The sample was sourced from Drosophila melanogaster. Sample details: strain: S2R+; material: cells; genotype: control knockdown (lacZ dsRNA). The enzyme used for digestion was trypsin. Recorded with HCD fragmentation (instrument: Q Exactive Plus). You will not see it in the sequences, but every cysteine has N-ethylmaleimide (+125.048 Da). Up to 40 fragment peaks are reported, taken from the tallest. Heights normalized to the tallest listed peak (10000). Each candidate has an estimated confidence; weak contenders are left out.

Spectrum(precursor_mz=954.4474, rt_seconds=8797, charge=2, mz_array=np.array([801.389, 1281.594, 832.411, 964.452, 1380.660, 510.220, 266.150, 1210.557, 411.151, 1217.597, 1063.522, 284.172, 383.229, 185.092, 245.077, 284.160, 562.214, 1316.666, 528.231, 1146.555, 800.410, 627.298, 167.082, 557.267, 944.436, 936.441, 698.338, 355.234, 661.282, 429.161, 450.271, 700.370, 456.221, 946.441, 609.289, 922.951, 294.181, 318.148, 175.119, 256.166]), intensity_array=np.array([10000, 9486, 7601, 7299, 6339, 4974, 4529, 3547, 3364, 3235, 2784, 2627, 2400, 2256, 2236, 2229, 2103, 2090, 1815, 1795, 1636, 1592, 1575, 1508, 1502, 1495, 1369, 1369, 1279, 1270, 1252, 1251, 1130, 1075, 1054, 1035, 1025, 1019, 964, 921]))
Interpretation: DEPSVVAM(+15.99)VYPFTGDHK - 99%
Modifications: oxidation on M8; Calculated monoisotopic mass: 1906.8771 Da; Precursor error: +1.6 ppm; Backbone bonds with an ion: 11 of 16; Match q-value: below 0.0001
Ion assignments: int. PS-H2O 167.082, int. PS 185.092, b(2) 245.077, int. PSV-H2O 266.150, int. PSV 284.160, y(2) 284.172, int. VAM(+15.99) 318.148, int. PSVV 383.229, b(4)-H2O 411.151, b(4) 429.161, y(4) 456.221, b(5)-H2O 510.220, b(5) 528.231, y(5) 557.267, b(6)-H2O 609.289, b(6) 627.298, b(7) 698.338, y(15)-CH4SO++ 800.410, y(7) 801.389, y(15)++ 832.411, b(9) 944.436, y(8)-H2O 946.441, y(8) 964.452, y(9) 1063.522, y(10)-CH4SO 1146.555, y(10) 1210.557, y(11)-CH4SO 1217.597, y(11) 1281.594, y(12)-CH4SO 1316.666, y(12) 1380.660